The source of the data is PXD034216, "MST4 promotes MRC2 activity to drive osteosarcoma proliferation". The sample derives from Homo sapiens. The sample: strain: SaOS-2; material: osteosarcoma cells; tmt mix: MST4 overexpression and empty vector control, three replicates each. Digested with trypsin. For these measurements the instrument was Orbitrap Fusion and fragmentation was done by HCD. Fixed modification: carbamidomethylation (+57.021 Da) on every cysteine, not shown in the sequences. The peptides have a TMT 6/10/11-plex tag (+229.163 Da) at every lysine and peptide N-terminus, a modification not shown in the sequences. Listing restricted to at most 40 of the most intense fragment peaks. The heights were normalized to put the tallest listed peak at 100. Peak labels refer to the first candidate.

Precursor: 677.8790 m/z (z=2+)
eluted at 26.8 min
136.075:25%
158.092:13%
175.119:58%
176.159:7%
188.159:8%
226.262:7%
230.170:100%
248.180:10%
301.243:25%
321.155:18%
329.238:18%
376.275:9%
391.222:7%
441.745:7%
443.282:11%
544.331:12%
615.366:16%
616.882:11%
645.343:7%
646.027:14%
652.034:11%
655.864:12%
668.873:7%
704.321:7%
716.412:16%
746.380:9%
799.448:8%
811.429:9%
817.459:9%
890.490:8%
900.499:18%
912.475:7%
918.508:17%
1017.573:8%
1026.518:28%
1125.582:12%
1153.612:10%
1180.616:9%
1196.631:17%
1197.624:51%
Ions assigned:
* 175.119 = y1
* 811.429 = y7
* 912.475 = y8
* 1026.518 = y9
* 329.238 = b1
* 443.282 = b2
* 544.331 = b3
* 615.366 = b4
* 716.412 = b5
* 817.459 = b6
* 918.508 = b7
* 1017.573 = b8
* 158.092 = y1-NH3
* 321.155 = y2-NH3
* 799.448 = b6-H2O
* 900.499 = b7-H2O
* 301.243 = a1
* 668.873 = p-H2O²⁺
* 136.075 = immonium Y
* 230.170 = tag ion
Proposed peptide: VNTATTTVYR (very strong, 99%)
Chemical formula: C56[13C]4H100N15[15N]O19 | Theoretical neutral mass: 1353.7455 Da | Precursor mass error: -1.5 ppm | Intensity explained: 64% | Bond coverage: 9 of 9 | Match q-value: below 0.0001 | Source protein: Threonine--tRNA ligase 2, cytoplasmic (TARS3, A2RTX5) | Location: 323-332 | Protein's organism: Homo sapiens | Stretches of unproven order: none